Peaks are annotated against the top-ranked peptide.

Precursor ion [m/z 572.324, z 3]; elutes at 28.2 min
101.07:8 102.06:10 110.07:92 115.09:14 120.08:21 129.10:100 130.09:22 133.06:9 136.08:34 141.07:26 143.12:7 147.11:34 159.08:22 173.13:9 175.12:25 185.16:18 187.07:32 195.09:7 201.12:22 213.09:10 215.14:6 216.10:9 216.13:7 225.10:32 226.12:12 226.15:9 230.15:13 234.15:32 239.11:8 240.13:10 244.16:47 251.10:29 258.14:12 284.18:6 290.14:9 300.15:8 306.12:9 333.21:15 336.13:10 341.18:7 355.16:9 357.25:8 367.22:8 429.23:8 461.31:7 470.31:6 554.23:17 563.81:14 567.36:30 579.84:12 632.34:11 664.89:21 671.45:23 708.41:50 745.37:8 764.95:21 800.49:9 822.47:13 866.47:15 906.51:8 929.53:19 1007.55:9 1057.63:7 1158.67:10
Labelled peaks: 147.11 (y1 +K), 234.15 (y2 +S), 333.21 (y3 +V), 461.31 (y4 +K), 671.45 (y6 +PL), 800.49 (y7 +Q(deam)), 929.53 (y8 +E), 1057.63 (y9 +K), 1158.67 (y10 +T), 579.84 (y10++), 664.89 (y12++ +GI), 708.41 (y13++ +S), 764.95 (y14++ +L), 822.47 (y15++ +D), 187.07 (b2 +AD), 300.15 (b3 +L), 129.10 (y1-H2O), 130.09 (y1-NH3), 216.13 (y2-H2O), 159.08 (a2), 240.13 (int. LSG-H2O), 258.14 (int. LSG), 102.06 (imm. E)
Top candidate: ADLSGITKEQ(deam)PLKVSK [99%]
Mods: deamidation on Q10
Bond coverage: 13 of 15
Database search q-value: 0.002
Precursor neutral mass: 1713.950 Da
Residues whose order the peaks leave open: G5-I6, P11-L12

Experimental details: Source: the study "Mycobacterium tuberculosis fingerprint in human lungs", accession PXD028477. Species in the dataset: Homo sapiens and Mycobacterium tuberculosis H37Rv. The sample: material: exhaled breath condensate; extract: total protein, trypsin digest. The enzyme used for digestion was trypsin. Mass spectrometer used: Q Exactive HF-X.